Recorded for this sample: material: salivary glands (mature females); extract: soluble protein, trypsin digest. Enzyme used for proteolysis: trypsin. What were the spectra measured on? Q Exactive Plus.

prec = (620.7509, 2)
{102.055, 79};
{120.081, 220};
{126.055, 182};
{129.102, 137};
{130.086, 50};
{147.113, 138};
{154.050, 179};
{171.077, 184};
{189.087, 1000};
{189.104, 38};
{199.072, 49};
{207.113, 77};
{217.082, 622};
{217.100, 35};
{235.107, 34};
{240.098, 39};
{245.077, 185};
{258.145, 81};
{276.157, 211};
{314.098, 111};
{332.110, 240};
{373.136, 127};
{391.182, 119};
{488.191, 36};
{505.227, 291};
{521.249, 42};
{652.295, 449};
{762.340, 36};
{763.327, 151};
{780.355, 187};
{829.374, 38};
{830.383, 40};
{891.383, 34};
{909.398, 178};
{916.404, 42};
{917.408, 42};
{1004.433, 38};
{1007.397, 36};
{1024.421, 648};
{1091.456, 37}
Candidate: TDDEQFNDEK - 45%; SEDEQFNDEK - 45%
The fragments do not clearly separate these candidates.
Neutral mass: 1239.487 Da
Annotation under the best match: 147.113 -> y1+ +K, 276.157 -> y2+ +E, 391.182 -> y3+ +D, 505.227 -> y4+ +N, 652.295 -> y5+ +F, 780.355 -> y6+ +Q, 909.398 -> y7+ +E, 1024.421 -> y8+ +D, 217.082 -> b2+ +TD, 332.110 -> b3+ +D, 129.102 -> y1-H2O+, 130.086 -> y1-NH3+, 258.145 -> y2-H2O+, 762.340 -> y6-H2O+, 763.327 -> y6-NH3+, 891.383 -> y7-H2O+, 1007.397 -> y8-NH3+, 199.072 -> b2-H2O+, 314.098 -> b3-H2O+, 189.087 -> a2+, 245.077 -> internal DE, 373.136 -> internal DEQ, 102.055 -> immonium E, 120.081 -> immonium F